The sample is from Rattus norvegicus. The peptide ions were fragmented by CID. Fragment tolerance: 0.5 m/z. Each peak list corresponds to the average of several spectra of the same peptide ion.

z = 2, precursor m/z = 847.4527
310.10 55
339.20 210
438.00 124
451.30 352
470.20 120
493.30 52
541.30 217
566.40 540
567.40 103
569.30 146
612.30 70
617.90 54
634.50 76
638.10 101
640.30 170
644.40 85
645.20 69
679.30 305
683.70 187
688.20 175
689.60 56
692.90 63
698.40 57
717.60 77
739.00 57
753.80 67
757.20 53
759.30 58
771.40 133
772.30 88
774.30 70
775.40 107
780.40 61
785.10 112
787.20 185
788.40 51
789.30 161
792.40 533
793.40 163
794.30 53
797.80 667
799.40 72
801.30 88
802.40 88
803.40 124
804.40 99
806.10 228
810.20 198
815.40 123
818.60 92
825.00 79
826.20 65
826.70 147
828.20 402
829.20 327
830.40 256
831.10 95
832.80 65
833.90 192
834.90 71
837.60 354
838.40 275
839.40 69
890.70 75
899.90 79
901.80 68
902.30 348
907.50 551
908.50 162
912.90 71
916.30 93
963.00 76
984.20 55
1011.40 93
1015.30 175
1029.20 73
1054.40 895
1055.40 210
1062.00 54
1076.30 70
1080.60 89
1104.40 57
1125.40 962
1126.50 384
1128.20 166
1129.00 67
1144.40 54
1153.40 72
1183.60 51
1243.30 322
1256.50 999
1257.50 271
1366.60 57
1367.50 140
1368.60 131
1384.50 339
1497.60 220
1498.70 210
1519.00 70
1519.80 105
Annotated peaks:
- y10, 1256.50
- y9, 1125.40
- y8, 1054.40
- y13^2, 797.80
- y7, 907.50
- y4, 566.40
- y6, 792.40
- y9+i, 1126.50
- y3, 451.30
- b8, 902.30
- y11, 1384.50
- b11, 1243.30
- y5, 679.30
- y10+i, 1257.50
- y12, 1497.60
- a5, 541.30
- y12+i, 1498.70
- y8+i, 1055.40
- b7, 787.20
- b9, 1015.30
- b6, 640.30
- y6+i, 793.40
- y7+i, 908.50
- b5, 569.30
- y11-NH3, 1367.50
- y11-NH3+i, 1368.60
- b4, 438.00
- y6-NH3, 775.40
- b13, 1519.80
- y4+i, 567.40
- a6, 612.30
- y6-H2O, 774.30
- y11^2, 692.90
- a7, 759.30
- y11-H2O, 1366.60
- b3, 310.10
Leading candidate: VPLQMAFDLIDYLR, firm
Theoretical neutral mass: 1692.8909 Da
Matched intensity: 59%
Taxon: Rattus norvegicus
Residues the ladder does not order: Y12-L13